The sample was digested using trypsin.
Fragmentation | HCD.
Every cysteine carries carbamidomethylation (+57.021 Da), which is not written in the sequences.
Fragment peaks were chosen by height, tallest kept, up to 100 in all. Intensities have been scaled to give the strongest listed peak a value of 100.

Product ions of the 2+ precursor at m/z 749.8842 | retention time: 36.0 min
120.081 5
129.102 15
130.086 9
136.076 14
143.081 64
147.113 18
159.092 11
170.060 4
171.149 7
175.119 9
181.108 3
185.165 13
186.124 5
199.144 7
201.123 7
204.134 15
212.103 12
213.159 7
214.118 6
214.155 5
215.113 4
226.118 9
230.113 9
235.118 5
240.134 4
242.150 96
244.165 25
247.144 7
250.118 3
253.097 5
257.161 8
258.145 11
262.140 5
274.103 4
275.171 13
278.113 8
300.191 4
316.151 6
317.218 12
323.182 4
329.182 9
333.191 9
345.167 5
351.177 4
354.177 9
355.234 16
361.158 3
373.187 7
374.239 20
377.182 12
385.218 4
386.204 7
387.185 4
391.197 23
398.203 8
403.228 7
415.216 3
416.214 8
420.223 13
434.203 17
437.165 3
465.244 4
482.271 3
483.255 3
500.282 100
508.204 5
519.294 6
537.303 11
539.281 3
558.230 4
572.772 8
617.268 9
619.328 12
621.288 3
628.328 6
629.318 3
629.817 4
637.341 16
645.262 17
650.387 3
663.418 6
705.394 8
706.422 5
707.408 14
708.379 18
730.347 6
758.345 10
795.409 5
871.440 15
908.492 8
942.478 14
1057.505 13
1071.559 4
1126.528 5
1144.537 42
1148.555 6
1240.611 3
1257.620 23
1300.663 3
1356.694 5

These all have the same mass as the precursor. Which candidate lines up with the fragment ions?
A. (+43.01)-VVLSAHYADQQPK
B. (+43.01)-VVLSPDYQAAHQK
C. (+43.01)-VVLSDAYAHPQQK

Option: C; peptide: (+43.01)-VVLSDAYAHPQQK. Compare the matched b and y ions: 12 for A, 11 for B and 18 for C.

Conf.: 0.99
Fragment ions: 129.102 -> y(1)-H2O; 130.086 -> y(1)-NH3; 136.076 -> imm. Y; 143.081 -> b(1); 147.113 -> y(1); 185.165 -> int. VL-CO; 201.123 -> int. LS; 213.159 -> int. VL; 214.155 -> a(2); 226.118 -> int. PQ; 235.118 -> int. HP; 242.150 -> b(2); 257.161 -> y(2)-H2O; 258.145 -> y(2)-NH3; 274.103 -> int. SDA; 275.171 -> y(2); 300.191 -> int. VLS; 316.151 -> int. LSD; 354.177 -> int. PQQ; 355.234 -> b(3); 385.218 -> y(3)-H2O; 386.204 -> y(3)-NH3; 387.185 -> int. LSDA; 403.228 -> y(3); 415.216 -> int. VLSD; 437.165 -> int. SDAY; 482.271 -> y(4)-H2O; 483.255 -> y(4)-NH3; 500.282 -> y(4); 539.281 -> b(5)-H2O; 572.772 -> y(10)^2+; 628.328 -> b(6); 629.318 -> y(11)^2+; 629.817 -> y(11)^2+ isotope; 637.341 -> y(5); 708.379 -> y(6); 871.440 -> y(7); 942.478 -> y(8); 1057.505 -> y(9); 1126.528 -> y(10)-H2O; 1144.537 -> y(10); 1257.620 -> y(11); 1356.694 -> y(12)